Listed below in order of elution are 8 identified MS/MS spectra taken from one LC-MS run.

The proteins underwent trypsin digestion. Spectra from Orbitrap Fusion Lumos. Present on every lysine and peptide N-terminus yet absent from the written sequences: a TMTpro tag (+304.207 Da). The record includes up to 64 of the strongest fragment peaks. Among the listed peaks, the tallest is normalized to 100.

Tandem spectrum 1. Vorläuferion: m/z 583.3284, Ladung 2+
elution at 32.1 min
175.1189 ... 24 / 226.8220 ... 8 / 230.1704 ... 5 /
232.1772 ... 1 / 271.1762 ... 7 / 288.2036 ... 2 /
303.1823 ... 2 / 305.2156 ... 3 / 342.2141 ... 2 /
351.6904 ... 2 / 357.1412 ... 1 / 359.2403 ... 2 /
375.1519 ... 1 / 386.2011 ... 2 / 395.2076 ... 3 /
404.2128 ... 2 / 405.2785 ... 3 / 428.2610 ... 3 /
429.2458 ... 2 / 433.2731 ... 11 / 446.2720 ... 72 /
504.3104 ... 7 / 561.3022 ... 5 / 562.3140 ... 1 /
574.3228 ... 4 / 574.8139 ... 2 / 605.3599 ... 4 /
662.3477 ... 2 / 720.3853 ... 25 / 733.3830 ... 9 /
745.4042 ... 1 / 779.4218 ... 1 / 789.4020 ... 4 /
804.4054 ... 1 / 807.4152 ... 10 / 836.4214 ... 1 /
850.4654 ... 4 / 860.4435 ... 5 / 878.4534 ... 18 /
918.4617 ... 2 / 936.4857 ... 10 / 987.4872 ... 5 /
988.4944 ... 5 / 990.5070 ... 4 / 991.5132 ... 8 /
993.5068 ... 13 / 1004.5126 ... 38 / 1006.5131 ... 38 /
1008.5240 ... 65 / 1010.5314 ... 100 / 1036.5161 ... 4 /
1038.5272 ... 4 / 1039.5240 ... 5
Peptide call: QATDSALR
Confidence: 99%
Not ruled out: none in contention
Modified residues: only the fixed ones; Calculated monoisotopic mass: 1164.6423 Da; Cleavages seen: 7 of 7; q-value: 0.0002
Fragment annotation: 175.1189 -> y1; 288.2036 -> y2; 359.2403 -> y3; 446.2720 -> y4; 561.3022 -> y5; 662.3477 -> y6; 733.3830 -> y7; 433.2731 -> b1; 504.3104 -> b2; 605.3599 -> b3; 720.3853 -> b4; 807.4152 -> b5; 878.4534 -> b6; 271.1762 -> y2-NH3; 342.2141 -> y3-NH3; 428.2610 -> y4-H2O; 429.2458 -> y4-NH3; 789.4020 -> b5-H2O; 860.4435 -> b6-H2O; 405.2785 -> a1; 779.4218 -> a5; 574.3228 -> precursor-H2O++; 574.8139 -> precursor-NH3++; 375.1519 -> internal ATDS; 305.2156 -> cleaved tag

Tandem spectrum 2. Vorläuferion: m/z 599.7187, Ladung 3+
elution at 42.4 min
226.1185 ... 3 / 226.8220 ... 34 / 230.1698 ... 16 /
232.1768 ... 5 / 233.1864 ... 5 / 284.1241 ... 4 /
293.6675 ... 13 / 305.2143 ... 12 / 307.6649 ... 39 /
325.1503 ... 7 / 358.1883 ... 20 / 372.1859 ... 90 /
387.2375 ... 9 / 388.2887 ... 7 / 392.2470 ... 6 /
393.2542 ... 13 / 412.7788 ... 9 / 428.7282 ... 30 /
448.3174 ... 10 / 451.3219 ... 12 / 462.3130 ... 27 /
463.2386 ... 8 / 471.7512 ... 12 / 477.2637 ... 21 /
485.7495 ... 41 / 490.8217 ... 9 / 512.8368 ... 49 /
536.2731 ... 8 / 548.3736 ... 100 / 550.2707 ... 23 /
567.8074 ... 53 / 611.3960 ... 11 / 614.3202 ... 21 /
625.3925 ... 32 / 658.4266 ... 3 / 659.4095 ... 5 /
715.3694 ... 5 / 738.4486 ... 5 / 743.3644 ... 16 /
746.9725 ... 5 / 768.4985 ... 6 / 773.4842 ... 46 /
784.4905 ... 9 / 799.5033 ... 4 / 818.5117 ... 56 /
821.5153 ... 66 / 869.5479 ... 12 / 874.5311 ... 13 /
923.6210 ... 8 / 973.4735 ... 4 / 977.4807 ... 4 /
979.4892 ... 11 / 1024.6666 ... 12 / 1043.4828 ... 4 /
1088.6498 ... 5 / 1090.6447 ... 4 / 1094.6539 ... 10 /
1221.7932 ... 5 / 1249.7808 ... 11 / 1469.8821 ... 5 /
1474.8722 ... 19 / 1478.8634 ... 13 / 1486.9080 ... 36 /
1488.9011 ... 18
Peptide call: SKVTPQPK
Confidence: 99%
Not ruled out: none in contention
Modified residues: only the fixed ones; Calculated monoisotopic mass: 1796.1342 Da; Cleavages seen: 6 of 7; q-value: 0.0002
Fragment annotation: 451.3219 -> y1; 548.3736 -> y2; 773.4842 -> y4; 874.5311 -> y5; 392.2470 -> b1; 412.7788 -> b2++; 923.6210 -> b3; 462.3130 -> b3++; 1024.6666 -> b4; 512.8368 -> b4++; 1249.7808 -> b6; 625.3925 -> b6++; 658.4266 -> y3-H2O; 659.4095 -> y3-NH3; 305.2143 -> cleaved tag

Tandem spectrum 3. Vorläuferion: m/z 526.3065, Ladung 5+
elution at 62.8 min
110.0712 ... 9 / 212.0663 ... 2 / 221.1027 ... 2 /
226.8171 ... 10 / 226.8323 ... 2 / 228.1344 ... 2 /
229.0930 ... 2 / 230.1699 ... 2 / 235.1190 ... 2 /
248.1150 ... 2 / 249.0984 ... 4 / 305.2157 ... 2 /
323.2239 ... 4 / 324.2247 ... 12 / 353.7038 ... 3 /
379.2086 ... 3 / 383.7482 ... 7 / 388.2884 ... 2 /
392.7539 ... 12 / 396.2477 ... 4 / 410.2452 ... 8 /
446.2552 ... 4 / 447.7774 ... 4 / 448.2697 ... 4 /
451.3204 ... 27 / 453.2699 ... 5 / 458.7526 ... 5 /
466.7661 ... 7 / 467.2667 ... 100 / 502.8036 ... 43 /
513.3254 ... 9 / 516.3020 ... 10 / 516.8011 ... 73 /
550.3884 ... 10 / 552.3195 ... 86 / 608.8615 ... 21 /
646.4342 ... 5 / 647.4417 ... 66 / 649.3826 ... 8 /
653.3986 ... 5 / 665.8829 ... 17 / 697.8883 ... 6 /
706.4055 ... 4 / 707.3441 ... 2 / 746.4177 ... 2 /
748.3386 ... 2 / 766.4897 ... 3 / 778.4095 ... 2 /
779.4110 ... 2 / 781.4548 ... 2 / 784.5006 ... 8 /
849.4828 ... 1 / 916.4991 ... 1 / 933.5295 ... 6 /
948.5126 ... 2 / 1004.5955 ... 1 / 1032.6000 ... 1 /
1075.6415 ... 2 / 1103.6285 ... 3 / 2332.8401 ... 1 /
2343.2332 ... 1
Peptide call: RNMINVALNNGTLQHPVK
Confidence: 99%
Not ruled out: none in contention
Modified residues: only the fixed ones; Calculated monoisotopic mass: 2626.4987 Da; Cleavages seen: 12 of 17; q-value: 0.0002
Fragment annotation: 451.3204 -> y1; 550.3884 -> y2; 647.4417 -> y3; 324.2247 -> y3++; 784.5006 -> y4; 392.7539 -> y4++; 513.3254 -> y6++; 649.3826 -> y9++; 706.4055 -> b3; 353.7038 -> b3++; 410.2452 -> b4++; 933.5295 -> b5; 467.2667 -> b5++; 1032.6000 -> b6; 516.8011 -> b6++; 1103.6285 -> b7; 552.3195 -> b7++; 608.8615 -> b8++; 665.8829 -> b9++; 766.4897 -> y4-H2O; 448.2697 -> y5-NH3++; 697.8883 -> y10-NH3++; 916.4991 -> b5-NH3; 458.7526 -> b5-NH3++; 849.4828 -> b13-H2O++; 1004.5955 -> a6; 1075.6415 -> a7; 228.1344 -> internal IN; 229.0930 -> internal NN; 235.1190 -> internal HP; 379.2086 -> internal LQH; 110.0712 -> Imm-H; 305.2157 -> cleaved tag

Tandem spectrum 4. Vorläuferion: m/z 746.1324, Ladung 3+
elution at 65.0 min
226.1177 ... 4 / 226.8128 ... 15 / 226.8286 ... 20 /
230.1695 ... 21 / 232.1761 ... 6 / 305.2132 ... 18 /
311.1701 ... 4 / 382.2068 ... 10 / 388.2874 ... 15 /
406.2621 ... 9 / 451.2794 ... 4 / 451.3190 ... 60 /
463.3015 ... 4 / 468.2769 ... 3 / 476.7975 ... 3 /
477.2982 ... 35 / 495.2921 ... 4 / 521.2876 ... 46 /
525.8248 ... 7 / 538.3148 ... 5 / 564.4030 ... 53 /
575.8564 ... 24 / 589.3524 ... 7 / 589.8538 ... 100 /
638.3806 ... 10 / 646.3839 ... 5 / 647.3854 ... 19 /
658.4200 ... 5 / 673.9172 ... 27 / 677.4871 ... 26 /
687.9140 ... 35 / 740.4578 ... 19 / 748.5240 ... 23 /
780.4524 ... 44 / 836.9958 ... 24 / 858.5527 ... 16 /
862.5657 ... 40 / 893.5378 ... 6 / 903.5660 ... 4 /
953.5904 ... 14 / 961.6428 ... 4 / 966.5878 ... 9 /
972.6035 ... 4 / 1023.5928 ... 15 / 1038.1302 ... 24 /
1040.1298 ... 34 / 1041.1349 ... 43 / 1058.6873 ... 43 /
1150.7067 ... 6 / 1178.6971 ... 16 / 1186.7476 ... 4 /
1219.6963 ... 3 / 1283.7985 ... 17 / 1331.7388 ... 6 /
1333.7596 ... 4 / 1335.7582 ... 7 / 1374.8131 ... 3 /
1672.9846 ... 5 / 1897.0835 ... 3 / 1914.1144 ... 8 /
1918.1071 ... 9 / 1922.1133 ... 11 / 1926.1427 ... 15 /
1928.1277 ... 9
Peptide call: TDKPQPVNALLK
Confidence: 99%
Not ruled out: none in contention
Modified residues: only the fixed ones; Calculated monoisotopic mass: 2235.3772 Da; Cleavages seen: 11 of 11; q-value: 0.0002
Fragment annotation: 451.3190 -> y1; 564.4030 -> y2; 677.4871 -> y3; 748.5240 -> y4; 862.5657 -> y5; 961.6428 -> y6; 1058.6873 -> y7; 1186.7476 -> y8; 1283.7985 -> y9; 858.5527 -> y10++; 406.2621 -> b1; 521.2876 -> b2; 953.5904 -> b3; 477.2982 -> b3++; 525.8248 -> b4++; 1178.6971 -> b5; 589.8538 -> b5++; 638.3806 -> b6++; 1374.8131 -> b7; 687.9140 -> b7++; 780.4524 -> b9++; 1672.9846 -> b10; 836.9958 -> b10++; 893.5378 -> b11++; 1150.7067 -> a5; 740.4578 -> precursor-NH3+++; 226.1177 -> internal PQ; 311.1701 -> internal PVN; 382.2068 -> internal PVNA; 495.2921 -> internal PVNAL; 658.4200 -> internal KPQ; 305.2132 -> cleaved tag

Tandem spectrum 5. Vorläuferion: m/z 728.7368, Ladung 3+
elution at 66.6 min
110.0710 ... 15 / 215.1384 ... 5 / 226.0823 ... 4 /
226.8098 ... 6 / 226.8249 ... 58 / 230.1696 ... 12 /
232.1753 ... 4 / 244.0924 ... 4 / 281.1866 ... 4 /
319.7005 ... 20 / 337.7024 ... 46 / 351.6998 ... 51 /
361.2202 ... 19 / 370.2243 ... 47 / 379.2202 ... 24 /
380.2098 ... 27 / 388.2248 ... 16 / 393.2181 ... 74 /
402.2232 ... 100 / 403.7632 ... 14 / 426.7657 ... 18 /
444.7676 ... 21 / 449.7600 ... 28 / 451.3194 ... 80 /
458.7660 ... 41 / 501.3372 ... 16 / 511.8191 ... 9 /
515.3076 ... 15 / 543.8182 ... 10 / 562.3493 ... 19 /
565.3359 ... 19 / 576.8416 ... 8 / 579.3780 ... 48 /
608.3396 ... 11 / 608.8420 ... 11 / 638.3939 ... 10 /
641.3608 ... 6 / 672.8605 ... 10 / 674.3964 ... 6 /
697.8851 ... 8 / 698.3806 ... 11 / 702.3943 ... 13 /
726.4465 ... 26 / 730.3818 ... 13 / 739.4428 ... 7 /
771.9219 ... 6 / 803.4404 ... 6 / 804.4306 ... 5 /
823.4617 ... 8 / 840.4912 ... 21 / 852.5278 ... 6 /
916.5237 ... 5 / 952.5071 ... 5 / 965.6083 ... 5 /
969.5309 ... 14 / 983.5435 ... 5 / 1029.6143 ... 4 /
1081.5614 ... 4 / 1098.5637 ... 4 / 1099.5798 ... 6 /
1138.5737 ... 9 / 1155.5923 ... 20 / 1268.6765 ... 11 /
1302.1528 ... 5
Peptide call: M[Oxidation]IHTLLGEENFQK
Confidence: 99%
Not ruled out: none in contention
Modified residues: oxidation on M1; Calculated monoisotopic mass: 2183.1906 Da; Cleavages seen: 11 of 12; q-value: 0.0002
Fragment annotation: 451.3194 -> y1; 579.3780 -> y2; 726.4465 -> y3; 840.4912 -> y4; 969.5309 -> y5; 1155.5923 -> y7; 1268.6765 -> y8; 565.3359 -> b2; 702.3943 -> b3; 351.6998 -> b3++; 803.4404 -> b4; 402.2232 -> b4++; 916.5237 -> b5; 458.7660 -> b5++; 1029.6143 -> b6; 515.3076 -> b6++; 543.8182 -> b7++; 608.3396 -> b8++; 672.8605 -> b9++; 562.3493 -> y2-NH3; 823.4617 -> y4-NH3; 952.5071 -> y5-NH3; 1138.5737 -> y7-NH3; 501.3372 -> b2-CH4SO; 638.3939 -> b3-CH4SO; 739.4428 -> b4-CH4SO; 393.2181 -> b4-H2O++; 852.5278 -> b5-CH4SO; 449.7600 -> b5-H2O++; 965.6083 -> b6-CH4SO; 674.3964 -> a3; 215.1384 -> internal TL; 226.0823 -> internal EN-H2O; 244.0924 -> internal EN; 110.0710 -> Imm-H; 608.8420 -> b8++ isotope

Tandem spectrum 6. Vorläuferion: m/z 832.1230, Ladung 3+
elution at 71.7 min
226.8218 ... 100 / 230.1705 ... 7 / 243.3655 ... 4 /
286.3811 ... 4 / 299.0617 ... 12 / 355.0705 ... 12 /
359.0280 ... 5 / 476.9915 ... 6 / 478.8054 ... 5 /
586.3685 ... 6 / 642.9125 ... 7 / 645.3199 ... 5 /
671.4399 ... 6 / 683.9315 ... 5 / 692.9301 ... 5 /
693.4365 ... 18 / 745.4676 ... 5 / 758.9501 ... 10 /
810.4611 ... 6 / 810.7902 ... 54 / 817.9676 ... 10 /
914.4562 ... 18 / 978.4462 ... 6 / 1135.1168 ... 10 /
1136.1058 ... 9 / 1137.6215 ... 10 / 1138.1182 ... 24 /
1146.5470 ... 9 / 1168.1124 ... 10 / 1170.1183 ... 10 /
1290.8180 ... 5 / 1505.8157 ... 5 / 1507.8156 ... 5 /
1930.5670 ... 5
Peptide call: GYKLTLTMPETM[Oxidation]SIER
Confidence: 90%
Not ruled out: none in contention
Modified residues: oxidation on M12; Calculated monoisotopic mass: 2493.3468 Da; Cleavages seen: 4 of 15; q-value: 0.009
Fragment annotation: 978.4462 -> y8; 586.3685 -> b5++; 642.9125 -> b6++; 693.4365 -> b7++; 758.9501 -> b8++; 914.4562 -> y8-CH4SO; 1146.5470 -> y10-CH4SO; 810.7902 -> precursor-CH4SO+++

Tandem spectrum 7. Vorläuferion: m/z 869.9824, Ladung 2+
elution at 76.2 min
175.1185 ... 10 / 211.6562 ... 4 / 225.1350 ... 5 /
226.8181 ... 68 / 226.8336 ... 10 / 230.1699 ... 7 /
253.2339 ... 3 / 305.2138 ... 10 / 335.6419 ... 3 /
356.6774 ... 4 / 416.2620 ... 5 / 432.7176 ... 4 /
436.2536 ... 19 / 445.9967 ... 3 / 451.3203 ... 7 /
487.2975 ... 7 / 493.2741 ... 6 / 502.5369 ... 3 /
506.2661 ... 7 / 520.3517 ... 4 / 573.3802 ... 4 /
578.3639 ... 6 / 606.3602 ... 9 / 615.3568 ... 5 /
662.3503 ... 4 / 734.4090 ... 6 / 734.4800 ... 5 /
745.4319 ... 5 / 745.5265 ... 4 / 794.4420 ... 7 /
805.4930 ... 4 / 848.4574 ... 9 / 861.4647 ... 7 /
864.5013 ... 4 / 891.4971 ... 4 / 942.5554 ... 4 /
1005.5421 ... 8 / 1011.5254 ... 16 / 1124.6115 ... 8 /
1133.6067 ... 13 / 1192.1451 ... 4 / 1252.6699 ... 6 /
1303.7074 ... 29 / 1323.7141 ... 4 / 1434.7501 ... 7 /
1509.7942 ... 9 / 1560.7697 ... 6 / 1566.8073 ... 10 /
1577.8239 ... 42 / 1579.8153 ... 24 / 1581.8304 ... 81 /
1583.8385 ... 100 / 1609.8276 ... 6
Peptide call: MGLQNYLQAQIR
Confidence: 99%
Not ruled out: none in contention
Modified residues: only the fixed ones; Calculated monoisotopic mass: 1737.9521 Da; Cleavages seen: 10 of 11; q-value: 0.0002
Fragment annotation: 175.1185 -> y1; 416.2620 -> y3; 487.2975 -> y4; 615.3568 -> y5; 891.4971 -> y7; 1005.5421 -> y8; 1133.6067 -> y9; 1303.7074 -> y11; 436.2536 -> b1; 493.2741 -> b2; 606.3602 -> b3; 734.4090 -> b4; 848.4574 -> b5; 1011.5254 -> b6; 1124.6115 -> b7; 1252.6699 -> b8; 1323.7141 -> b9; 1434.7501 -> b10-NH3; 578.3639 -> a3; 861.4647 -> precursor-NH3++; 305.2138 -> cleaved tag

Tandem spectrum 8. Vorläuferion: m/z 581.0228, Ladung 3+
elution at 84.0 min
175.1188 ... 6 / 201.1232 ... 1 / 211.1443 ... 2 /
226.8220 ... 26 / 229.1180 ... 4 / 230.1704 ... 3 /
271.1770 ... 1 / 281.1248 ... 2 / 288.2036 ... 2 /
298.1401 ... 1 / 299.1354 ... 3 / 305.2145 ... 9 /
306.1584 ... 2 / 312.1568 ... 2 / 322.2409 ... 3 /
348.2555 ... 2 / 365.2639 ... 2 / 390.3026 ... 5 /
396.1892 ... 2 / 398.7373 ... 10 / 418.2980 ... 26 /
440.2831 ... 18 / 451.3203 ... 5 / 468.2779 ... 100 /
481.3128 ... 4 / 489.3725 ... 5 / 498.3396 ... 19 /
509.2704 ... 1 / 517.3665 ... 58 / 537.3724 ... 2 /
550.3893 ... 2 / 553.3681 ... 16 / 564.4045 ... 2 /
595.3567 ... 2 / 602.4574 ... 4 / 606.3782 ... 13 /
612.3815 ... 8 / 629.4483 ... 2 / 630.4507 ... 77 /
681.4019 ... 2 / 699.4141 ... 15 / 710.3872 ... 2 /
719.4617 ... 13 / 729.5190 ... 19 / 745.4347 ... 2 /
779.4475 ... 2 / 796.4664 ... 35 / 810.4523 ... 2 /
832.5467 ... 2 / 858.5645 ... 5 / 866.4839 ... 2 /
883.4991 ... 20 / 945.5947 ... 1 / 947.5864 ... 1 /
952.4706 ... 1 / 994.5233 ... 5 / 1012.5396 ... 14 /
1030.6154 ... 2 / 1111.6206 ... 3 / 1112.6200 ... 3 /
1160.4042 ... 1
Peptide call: LVLVESPSNPLLR
Confidence: 99%
Not ruled out: none in contention
Modified residues: only the fixed ones; Calculated monoisotopic mass: 1740.0470 Da; Cleavages seen: 11 of 12; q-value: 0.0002
Fragment annotation: 175.1188 -> y1; 288.2036 -> y2; 498.3396 -> y4; 612.3815 -> y5; 699.4141 -> y6; 796.4664 -> y7; 398.7373 -> y7++; 883.4991 -> y8; 1012.5396 -> y9; 418.2980 -> b1; 517.3665 -> b2; 630.4507 -> b3; 729.5190 -> b4; 858.5645 -> b5; 945.5947 -> b6; 271.1770 -> y2-NH3; 481.3128 -> y4-NH3; 595.3567 -> y5-NH3; 681.4019 -> y6-H2O; 779.4475 -> y7-NH3; 994.5233 -> y9-H2O; 390.3026 -> a1; 489.3725 -> a2; 602.4574 -> a3; 201.1232 -> internal VE-CO; 211.1443 -> internal PL; 229.1180 -> internal VE; 281.1248 -> internal PSN-H2O; 299.1354 -> internal PSN; 396.1892 -> internal PSNP; 509.2704 -> internal PSNPL; 305.2145 -> cleaved tag